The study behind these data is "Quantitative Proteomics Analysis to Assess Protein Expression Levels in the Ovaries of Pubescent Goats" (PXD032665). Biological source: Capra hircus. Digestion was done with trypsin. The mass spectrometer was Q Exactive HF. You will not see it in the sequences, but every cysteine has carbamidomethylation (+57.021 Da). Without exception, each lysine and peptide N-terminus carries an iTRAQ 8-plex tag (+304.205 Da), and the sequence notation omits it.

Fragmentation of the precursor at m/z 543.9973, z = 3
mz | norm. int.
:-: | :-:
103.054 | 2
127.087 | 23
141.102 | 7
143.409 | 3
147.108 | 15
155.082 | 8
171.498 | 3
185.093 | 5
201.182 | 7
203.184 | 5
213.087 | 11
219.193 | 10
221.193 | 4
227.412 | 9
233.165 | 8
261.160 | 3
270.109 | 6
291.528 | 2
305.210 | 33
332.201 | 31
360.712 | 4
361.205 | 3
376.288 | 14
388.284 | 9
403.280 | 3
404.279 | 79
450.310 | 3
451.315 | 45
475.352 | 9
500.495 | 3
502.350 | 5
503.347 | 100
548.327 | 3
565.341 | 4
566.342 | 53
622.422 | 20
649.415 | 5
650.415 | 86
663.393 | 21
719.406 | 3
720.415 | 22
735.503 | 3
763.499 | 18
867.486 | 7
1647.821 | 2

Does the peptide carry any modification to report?
Modifications to report: none.

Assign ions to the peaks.
451.315 y1 | 566.342 y2 | 663.393 y3 | 332.201 y3(2+) | 720.415 y4 | 360.712 y4(2+) | 867.486 y5 | 404.279 b1 | 503.347 b2 | 650.415 b3 | 763.499 b4 | 548.327 y2-H2O | 376.288 a1 | 475.352 a2 | 622.422 a3 | 735.503 a4 | 127.087 int. GP-CO | 155.082 int. GP | 185.093 int. PD-CO | 213.087 int. PD | 233.165 int. FI-CO | 261.160 int. FI | 270.109 int. GPD | 305.210 whole tag

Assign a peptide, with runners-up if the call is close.
VVFIFGPDK
Probability correct: 0.99
Lower-ranked matches: nothing close

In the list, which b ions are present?
b1, b2, b3 and b4.

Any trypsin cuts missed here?
No site was missed.

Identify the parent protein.
Thioredoxin domain-containing protein (A0A8C2R650), residues 258 to 266 (other genes whose proteins hold it: 4).